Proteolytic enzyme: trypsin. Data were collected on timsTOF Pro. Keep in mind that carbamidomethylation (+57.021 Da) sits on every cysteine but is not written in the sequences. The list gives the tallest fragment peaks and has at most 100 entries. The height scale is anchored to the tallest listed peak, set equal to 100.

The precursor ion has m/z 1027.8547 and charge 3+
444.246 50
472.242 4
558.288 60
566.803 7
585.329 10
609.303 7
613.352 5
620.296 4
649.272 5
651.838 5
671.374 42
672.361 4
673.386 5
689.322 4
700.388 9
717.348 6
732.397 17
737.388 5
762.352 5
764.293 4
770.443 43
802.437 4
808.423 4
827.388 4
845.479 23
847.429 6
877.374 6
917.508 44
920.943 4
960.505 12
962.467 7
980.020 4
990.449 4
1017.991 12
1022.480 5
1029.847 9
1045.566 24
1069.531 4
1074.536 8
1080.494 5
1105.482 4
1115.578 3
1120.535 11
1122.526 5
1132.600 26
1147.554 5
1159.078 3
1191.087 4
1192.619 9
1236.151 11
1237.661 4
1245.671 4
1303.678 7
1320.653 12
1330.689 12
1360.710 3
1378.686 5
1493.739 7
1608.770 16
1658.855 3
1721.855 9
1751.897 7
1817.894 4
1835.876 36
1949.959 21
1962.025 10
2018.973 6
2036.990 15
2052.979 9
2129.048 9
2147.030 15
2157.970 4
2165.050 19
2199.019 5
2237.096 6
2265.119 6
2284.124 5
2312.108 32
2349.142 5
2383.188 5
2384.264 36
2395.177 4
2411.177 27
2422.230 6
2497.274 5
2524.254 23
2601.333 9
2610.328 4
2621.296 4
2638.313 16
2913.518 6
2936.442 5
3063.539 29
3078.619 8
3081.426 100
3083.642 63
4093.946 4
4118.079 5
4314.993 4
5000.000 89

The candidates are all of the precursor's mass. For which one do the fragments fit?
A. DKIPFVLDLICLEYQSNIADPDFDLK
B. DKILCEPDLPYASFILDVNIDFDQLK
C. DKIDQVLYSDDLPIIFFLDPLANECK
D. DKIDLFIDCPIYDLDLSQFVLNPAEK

DKIDLFIDCPIYDLDLSQFVLNPAEK, listed as D.

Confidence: 0.99
Assigned peaks:
444.246: y4
472.242: b4
558.288: y5
566.803: y10++
585.329: b5
609.303: b10++
671.374: y6
717.348: internal PIYDLD
732.397: b6
770.443: y7
845.479: b7
917.508: y8
960.505: b8
1045.566: y9
1115.578: y10-NH3
1120.535: b9
1132.600: y10
1147.554: b19-H2O++
1245.671: y11
1330.689: b11
1360.710: y12
1493.739: b12
1608.770: b13
1721.855: b14
1751.897: y15
1949.959: b16
1962.025: y17
2018.973: b17-H2O
2036.990: b17
2147.030: b18-H2O
2165.050: b18
2237.096: y19
2284.124: a19
2312.108: b19
2383.188: a20
2411.177: b20
2524.254: b21
2610.328: y22
2621.296: b22-NH3
2638.313: b22